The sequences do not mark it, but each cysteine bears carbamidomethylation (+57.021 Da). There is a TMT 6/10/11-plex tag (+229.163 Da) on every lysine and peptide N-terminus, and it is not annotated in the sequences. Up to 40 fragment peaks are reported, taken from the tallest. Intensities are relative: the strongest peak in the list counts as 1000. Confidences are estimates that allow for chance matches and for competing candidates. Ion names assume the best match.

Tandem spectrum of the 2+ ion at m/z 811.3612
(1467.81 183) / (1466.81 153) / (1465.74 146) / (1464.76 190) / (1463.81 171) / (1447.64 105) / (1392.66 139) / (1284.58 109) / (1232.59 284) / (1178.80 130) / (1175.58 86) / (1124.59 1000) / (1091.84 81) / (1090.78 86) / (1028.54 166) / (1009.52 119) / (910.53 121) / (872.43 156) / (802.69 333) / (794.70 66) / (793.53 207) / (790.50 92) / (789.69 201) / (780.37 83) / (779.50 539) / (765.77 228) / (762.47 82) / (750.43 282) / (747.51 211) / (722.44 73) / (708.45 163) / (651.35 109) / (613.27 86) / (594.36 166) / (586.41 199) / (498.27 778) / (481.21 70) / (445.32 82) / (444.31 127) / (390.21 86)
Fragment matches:
498.27  y3 +CYR
613.27  y4 +D
872.43  y6 +CV
1028.54  y8 +GV
1175.58  y9 +F
1232.59  y10 +G
390.21  b1 +C
594.36  b3 +GF
651.35  b4 +G
750.43  b5 +V
910.53  b6 +C
1009.52  b7 +V
1124.59  b8 +D
1284.58  b9 +C
1447.64  b10 +Y
481.21  y3-NH3
722.44  a5
802.69  prec-H2O²⁺
Candidates, best first: {"CGFGVCVDCYR": 0.99}
Precursor mass error: +1.8 ppm; Explained intensity: 54%; Cleavages seen: 10 of 10; Protein: Lysine-specific demethylase 3A (KDM3A, Q9Y4C1); Species: Homo sapiens; Neutral mass: 1620.708 Da; Order taken from the database: none

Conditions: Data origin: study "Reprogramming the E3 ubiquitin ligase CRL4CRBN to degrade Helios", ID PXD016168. In terms of species, the sample is from Homo sapiens. Experimental condition: run type: fraction series; strain: Jurkat; material: cells; health: T-cell acute lymphoblastic leukemia cell line; time: 4 hours; tmt channels: vehicle (DMSO) x3, ALV1 1 µM, ALV2 1 µM; fraction: 13. enzyme=trypsin. Instrument and fragmentation method: Orbitrap Fusion Lumos, CID. The fragment scans are low resolution (about ±0.5 m/z).